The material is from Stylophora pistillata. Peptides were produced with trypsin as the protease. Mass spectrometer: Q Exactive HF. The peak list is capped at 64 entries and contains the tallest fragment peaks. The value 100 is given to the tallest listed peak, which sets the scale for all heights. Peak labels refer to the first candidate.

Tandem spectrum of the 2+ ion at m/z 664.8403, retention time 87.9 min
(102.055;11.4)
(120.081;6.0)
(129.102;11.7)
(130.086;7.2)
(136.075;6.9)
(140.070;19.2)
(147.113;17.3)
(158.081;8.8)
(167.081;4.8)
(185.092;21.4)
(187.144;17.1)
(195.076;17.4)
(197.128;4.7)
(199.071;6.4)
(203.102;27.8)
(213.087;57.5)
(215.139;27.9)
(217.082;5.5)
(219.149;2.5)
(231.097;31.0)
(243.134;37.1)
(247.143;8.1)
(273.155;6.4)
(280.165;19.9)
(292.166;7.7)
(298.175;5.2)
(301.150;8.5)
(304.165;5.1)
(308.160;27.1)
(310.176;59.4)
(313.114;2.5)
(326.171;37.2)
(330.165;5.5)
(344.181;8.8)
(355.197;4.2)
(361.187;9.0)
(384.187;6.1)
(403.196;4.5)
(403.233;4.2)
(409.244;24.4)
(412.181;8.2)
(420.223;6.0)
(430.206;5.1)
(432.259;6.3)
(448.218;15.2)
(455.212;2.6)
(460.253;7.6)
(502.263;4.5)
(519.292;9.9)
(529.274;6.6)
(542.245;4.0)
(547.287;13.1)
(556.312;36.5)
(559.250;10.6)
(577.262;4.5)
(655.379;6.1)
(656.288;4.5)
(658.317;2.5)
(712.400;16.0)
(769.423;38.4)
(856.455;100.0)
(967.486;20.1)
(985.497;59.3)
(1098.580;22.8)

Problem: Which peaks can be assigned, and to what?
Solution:
y1 +K: 147.113
y2 +Y: 310.176
y3 +V: 409.244
y4 +F: 556.312
y5 +V: 655.379
y6 +G: 712.400
y7 +G: 769.423
y8 +S: 856.455
y9 +E: 985.497
y10 +L: 1098.580
b2 +ET: 231.097
b3 +L: 344.181
y1-18: 129.102
y1-17: 130.086
y2-18: 292.166
y9-18: 967.486
b2-18: 213.087
b3-18: 326.171
b4-18: 455.212
b5-18: 542.245
b7-18: 656.288
a1: 102.055
a2: 203.102
internal-TL-28: 187.144
internal-TL-18: 197.128
internal-ES-18: 199.071
internal-TL: 215.139
internal-ES: 217.082
internal-VF-28: 219.149
internal-LE: 243.134
internal-VF: 247.143
internal-SGGV: 301.150
internal-GVF: 304.165
internal-LES: 330.165
internal-GGVF: 361.187
internal-GVFV: 403.233
imm(F): 120.081
imm(Y): 136.075

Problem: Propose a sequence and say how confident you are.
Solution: ETLESGGVFVYK
Match confidence: 0.99

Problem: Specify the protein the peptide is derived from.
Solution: Hemicentin-2 (Hmcn2, A0A2B4RBB3), residues 580 to 591; the same sequence is also encoded elsewhere (other genes: 1).

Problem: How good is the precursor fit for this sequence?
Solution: 0.0 ppm, based on a calculated m/z of 664.8403.

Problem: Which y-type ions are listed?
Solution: y1, y2, y3, y4, y5, y6, y7, y8, y9 and y10.

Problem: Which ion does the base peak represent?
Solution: The ion y8 gives the peak at m/z 856.455; it corresponds to the last 8 residues (SGGVFVYK), charge 1+.